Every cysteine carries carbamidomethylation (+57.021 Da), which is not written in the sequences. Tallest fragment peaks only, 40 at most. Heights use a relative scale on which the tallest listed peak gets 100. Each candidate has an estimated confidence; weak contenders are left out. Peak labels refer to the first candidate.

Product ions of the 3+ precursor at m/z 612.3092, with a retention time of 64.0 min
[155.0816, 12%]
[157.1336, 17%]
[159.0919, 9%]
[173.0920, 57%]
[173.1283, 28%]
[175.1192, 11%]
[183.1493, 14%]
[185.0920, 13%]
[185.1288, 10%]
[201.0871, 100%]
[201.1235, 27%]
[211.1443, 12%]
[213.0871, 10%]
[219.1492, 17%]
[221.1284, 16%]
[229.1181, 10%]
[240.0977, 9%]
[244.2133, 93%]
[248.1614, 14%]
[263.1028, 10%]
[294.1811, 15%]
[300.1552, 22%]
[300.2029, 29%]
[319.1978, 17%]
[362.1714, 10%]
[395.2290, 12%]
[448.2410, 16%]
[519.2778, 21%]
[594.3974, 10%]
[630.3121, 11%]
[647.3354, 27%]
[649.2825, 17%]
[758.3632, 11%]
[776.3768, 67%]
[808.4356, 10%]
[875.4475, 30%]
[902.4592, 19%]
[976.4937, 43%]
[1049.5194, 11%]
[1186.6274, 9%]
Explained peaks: 248.1614 is y2 +TK | 319.1978 is y3 +A | 448.2410 is y4 +E | 519.2778 is y5 +A | 647.3354 is y6 +Q | 776.3768 is y7 +E | 875.4475 is y8 +V | 976.4937 is y9 +T | 1186.6274 is y11 +PL | 201.0871 is b2 +AE | 300.1552 is b3 +V | 649.2825 is b6 +FDS | 630.3121 is y6-NH3 | 758.3632 is y7-H2O | 173.0920 is a2 | 173.1283 is internal TV-CO | 183.1493 is internal PL-CO | 185.0920 is internal SP | 201.1235 is internal TV | 211.1443 is internal PL | 229.1181 is internal EV | 263.1028 is internal FD | 362.1714 is internal VFD
Hits:
  AEVFDSPLTVEQAEATK | very high
Modified residues: none; Mass error: +3.3 ppm; Matched intensity: 66%; Source protein: Unconventional myosin IB (EHI_110810, C4LUC7); Residues: 347-363; Protein's organism: Entamoeba histolytica; Observed mass: 1833.906 Da; Order taken from the database: A1-E2, F4-S6, P7-L8, T16-K17

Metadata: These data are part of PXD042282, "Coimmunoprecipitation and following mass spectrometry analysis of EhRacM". Sample source (organism): Entamoeba histolytica HM-1:IMSS. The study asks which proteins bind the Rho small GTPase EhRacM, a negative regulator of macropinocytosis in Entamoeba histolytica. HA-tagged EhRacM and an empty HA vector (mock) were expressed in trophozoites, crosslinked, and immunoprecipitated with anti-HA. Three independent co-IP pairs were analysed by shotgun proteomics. For digestion, trypsin was used. Spectra from Orbitrap Fusion Lumos.